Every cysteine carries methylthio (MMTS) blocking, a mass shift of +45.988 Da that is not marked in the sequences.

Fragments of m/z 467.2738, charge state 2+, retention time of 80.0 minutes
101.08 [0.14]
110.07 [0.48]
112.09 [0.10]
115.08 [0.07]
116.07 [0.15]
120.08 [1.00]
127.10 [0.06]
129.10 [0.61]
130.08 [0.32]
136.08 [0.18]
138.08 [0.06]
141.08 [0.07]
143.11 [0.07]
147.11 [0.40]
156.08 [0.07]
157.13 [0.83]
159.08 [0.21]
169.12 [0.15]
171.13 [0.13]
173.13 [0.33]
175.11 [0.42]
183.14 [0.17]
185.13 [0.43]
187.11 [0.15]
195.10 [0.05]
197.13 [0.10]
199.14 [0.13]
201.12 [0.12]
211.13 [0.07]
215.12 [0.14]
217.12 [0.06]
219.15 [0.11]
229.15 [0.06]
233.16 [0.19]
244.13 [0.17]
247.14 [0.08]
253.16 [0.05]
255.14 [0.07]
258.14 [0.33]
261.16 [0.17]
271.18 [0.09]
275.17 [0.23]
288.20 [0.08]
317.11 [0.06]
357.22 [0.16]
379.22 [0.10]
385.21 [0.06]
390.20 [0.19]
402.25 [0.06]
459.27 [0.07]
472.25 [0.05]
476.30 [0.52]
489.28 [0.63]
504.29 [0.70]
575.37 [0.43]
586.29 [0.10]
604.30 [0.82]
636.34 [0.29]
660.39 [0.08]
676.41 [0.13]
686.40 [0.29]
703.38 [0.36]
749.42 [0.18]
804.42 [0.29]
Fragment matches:
120.08 Imm-F
185.13 b2
258.14 y2-17
275.17 y2
390.20 y3
472.25 y4-17
489.28 y4
636.34 y5
749.42 y6
Best hit: ALLFVDQK
P(correct): 0.98
PTMs: none; Molecular formula: C44H72N10O12; Monoisotopic mass: 932.5331 Da; Mass error: -0.1 ppm; Intensity explained: 23%; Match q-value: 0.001; Residues the ladder does not order: A1-L2, Q7-K8

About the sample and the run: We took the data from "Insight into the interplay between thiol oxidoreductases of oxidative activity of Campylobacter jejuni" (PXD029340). The sample material stems from Campylobacter jejuni subsp. jejuni 81116. Sample conditions: strain: 81116; genome: CP000814; material: cells; extract: periplasmic proteins (osmotic shock, TCA precipitation); medium: BHI with 5% fetal bovine serum; time: 16-18 h; setting: microaerobic, 37 °C. Proteolysis: trypsin. The mass spectrometer used for acquisition was Q Exactive.